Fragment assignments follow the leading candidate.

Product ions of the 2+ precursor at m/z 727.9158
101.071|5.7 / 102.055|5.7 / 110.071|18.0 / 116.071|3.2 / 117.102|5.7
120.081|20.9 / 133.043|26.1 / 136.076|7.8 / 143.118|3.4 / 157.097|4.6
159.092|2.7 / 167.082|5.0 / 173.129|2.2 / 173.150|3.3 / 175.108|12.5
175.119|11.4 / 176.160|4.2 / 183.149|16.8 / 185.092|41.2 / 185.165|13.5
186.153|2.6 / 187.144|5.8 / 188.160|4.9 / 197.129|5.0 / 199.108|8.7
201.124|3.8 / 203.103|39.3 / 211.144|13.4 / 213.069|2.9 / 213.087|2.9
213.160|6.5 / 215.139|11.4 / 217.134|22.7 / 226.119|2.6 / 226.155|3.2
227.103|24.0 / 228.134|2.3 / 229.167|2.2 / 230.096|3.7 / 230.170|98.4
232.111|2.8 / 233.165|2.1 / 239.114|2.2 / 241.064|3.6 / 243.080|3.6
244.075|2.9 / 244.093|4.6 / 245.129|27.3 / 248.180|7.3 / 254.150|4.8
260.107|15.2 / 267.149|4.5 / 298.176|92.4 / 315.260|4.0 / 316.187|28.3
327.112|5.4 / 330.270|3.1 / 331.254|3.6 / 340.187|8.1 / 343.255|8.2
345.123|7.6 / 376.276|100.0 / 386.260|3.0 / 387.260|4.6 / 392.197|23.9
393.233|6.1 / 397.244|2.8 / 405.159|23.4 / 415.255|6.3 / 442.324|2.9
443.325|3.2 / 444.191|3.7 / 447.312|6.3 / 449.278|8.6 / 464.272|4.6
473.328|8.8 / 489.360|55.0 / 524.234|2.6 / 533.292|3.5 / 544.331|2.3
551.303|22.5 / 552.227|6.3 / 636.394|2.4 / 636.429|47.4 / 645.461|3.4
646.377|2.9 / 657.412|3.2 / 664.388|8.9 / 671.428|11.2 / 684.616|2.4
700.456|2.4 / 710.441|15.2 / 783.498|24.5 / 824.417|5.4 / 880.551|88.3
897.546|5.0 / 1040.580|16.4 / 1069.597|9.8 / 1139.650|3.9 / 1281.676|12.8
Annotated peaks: 376.28 y1 +K(+229.16); 489.36 y2 +I; 636.43 y3 +F; 783.50 y4 +F; 880.55 y5 +P; 1040.58 y6 +C(+57.02); 1139.65 y7 +V; 203.10 b2 +TT; 316.19 b3 +I; 415.26 b4 +V; 185.09 b2-18; 298.18 b3-18; 397.24 b4-18; 175.11 a2; 387.26 a4; 185.17 IV-28 internal; 187.14 TI-28 internal; 197.13 TI-18 internal; 213.16 IV internal; 215.14 TI internal; 217.13 PF-28 internal; 232.11 VC(+57.02)-28 internal; 245.13 PF internal; 260.11 VC(+57.02) internal; 392.20 PFF internal; 405.16 C(+57.02)PF internal; 552.23 C(+57.02)PFF internal; 120.08 immonium F; 133.04 immonium C(cam); 230.17 cleaved tag
Top candidate: TTIVC(+57.02)PFFIK(+229.16)
Conf.: confident
Other candidates: none
Modified residues: carbamidomethylation on C5 and a TMT 6/10/11-plex tag on K10; Formula: C67[13C]4H112N13[15N]O16S; Matched intensity: 68%; From protein: Epidermal retinol dehydrogenase 2 (SDR16C5, Q8N3Y7); Species: Homo sapiens; Order not shown by the fragments: none

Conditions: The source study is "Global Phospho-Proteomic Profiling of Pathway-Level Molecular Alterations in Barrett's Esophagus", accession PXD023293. Source species: Homo sapiens. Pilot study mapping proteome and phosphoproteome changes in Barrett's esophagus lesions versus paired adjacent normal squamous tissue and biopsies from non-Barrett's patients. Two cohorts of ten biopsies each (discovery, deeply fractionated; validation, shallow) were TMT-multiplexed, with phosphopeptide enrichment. Conditions of this sample: material: esophageal biopsy; multiplexed: Barrett's esophagus, paired adjacent normal and non-Barrett's control biopsies. The peptides come from proteins digested with trypsin. Instrument | Q Exactive HF-X. Fragment m/z values are singly charged equivalents where a charge could be assigned, and as recorded otherwise.